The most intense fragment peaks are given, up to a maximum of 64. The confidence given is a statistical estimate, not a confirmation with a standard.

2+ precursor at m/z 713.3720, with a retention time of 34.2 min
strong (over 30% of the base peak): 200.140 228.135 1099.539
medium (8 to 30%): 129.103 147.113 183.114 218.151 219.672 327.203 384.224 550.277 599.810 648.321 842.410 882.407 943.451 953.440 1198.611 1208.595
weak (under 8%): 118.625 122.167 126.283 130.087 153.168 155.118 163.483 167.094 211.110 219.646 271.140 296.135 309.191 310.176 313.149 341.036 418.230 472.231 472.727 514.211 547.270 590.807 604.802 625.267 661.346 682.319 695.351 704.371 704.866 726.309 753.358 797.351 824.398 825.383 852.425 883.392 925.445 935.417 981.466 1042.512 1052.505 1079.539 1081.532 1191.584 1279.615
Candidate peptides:
1) NLVGVTH[Carbamidomethyl]TEAEAK (highly likely)
PTMs: carbamidomethylation on H7
Molecular formula: C60H100N18O22
Mass error: +2.4 ppm
Bonds covered: 11 of 12
Neutral mass: 1424.729 Da
Ion assignments: y1 = 147.113, y2 = 218.151, y4 = 418.230, y5 = 547.270, y6 = 648.321, y7 = 842.410, y8 = 943.451, y8(2+) = 472.231, y9 = 1042.512, y10 = 1099.539, y10(2+) = 550.277, y11 = 1198.611, y11(2+) = 599.810, b2 = 228.135, b3 = 327.203, b4 = 384.224, b10 = 1079.539, b11 = 1208.595, b11(2+) = 604.802, b12 = 1279.615, y1-H2O = 129.103, y1-NH3 = 130.087, y7-H2O = 824.398, y7-NH3 = 825.383, y8-H2O = 925.445, y10-H2O = 1081.532, y11-H2O(2+) = 590.807, b2-NH3 = 211.110, b3-H2O = 309.191, b3-NH3 = 310.176, a2 = 200.140, precursor-H2O(2+) = 704.371, precursor-NH3(2+) = 704.866, internal TH[Carbamidomethyl] = 296.135

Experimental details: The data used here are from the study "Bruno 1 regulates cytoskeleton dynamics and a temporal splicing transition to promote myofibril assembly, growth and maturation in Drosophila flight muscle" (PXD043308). Sample organism: Drosophila melanogaster. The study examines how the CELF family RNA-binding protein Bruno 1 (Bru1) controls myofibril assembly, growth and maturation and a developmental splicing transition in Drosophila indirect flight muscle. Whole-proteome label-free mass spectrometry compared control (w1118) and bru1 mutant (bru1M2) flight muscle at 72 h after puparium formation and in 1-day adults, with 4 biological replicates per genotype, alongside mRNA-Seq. Experimental condition: material: flight muscle. The proteins were cleaved with trypsin. Acquisition: HCD on Q Exactive HF.